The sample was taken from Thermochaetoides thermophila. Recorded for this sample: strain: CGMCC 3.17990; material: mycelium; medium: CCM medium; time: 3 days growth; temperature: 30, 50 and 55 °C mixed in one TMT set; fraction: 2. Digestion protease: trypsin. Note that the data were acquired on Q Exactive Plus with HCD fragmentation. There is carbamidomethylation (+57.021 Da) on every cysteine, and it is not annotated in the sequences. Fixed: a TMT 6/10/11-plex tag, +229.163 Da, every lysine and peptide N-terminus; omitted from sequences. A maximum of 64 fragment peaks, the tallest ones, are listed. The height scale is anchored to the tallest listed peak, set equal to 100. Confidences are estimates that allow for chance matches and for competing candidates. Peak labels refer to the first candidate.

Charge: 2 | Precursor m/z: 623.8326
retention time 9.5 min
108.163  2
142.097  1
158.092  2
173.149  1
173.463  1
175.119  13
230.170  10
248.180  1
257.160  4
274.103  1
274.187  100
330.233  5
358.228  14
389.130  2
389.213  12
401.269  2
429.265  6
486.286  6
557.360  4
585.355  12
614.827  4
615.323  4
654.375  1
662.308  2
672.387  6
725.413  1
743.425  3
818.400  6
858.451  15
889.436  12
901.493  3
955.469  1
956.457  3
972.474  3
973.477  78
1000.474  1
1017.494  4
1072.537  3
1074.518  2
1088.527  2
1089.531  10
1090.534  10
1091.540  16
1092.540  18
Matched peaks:
y1 +R	175.119
y2 +V	274.187
y3 +D	389.213
y6 +SAD	662.308
y8 +GV	818.400
y9 +A	889.436
b1 +Q	358.228
b2 +A	429.265
b3 +G	486.286
b4 +V	585.355
b5 +S	672.387
b6 +A	743.425
b7 +D	858.451
b8 +D	973.477
b9 +V	1072.537
y1-NH3	158.092
y2-NH3	257.160
b5-H2O	654.375
b6-H2O	725.413
b8-H2O	955.469
b8-NH3	956.457
a1	330.233
a2	401.269
a4	557.360
parent-H2O^2	614.827
parent-NH3^2	615.323
int(SAD)	274.103
int(SADD)	389.130
intact tag	230.170
Putative peptide: QAGVSADDVR
Certainty: 99%
Mods: only the fixed ones | Chemical formula: C48[13C]4H88N15[15N]O19 | Calculated mass: 1245.6516 Da | Matched intensity: 81% | Source protein: Heat shock protein 70-like protein (CTHT_0015230, G0S1X9) | Protein positions: 310-319 | Organism: Chaetomium thermophilum | Order taken from the database: none